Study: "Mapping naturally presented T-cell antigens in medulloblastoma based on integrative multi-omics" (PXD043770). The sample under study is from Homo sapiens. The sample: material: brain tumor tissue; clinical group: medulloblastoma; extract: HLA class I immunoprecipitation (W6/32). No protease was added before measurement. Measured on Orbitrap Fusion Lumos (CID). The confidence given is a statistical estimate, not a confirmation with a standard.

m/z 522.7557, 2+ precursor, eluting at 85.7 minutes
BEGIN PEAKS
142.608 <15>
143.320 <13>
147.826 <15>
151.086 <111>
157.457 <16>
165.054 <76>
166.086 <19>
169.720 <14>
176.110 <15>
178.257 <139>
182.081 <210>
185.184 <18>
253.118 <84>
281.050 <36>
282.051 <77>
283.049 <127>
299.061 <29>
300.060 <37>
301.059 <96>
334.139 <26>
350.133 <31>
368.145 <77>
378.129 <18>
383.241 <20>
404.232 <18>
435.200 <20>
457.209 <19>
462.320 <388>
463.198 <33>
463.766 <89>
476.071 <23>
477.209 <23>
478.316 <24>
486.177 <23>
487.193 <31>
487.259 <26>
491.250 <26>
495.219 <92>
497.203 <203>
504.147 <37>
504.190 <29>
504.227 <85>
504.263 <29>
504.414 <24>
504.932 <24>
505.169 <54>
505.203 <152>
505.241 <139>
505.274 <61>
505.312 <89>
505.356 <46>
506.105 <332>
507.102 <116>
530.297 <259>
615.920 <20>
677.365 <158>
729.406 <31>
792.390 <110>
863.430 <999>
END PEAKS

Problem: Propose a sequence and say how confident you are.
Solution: FPATLFDAY (prob. 0.99)

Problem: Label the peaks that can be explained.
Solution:
- b8, 863.430
- b5, 530.297
- y1, 182.081
- y4-H2O, 497.203
- b6, 677.365
- b7, 792.390
- y2, 253.118
- y3, 368.145
- y3-H2O, 350.133
- int FDA, 334.139

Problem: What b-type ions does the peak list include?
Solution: b5, b6, b7 and b8.

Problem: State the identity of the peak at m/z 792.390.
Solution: The peak at m/z 792.390 is b7: the first 7 residues (FPATLFD), charge 1+.

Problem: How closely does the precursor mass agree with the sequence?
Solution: The expected m/z is 522.7555, making the error +0.4 ppm.

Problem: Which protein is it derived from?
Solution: Ceruloplasmin (CP, P00450), residues 317 to 325.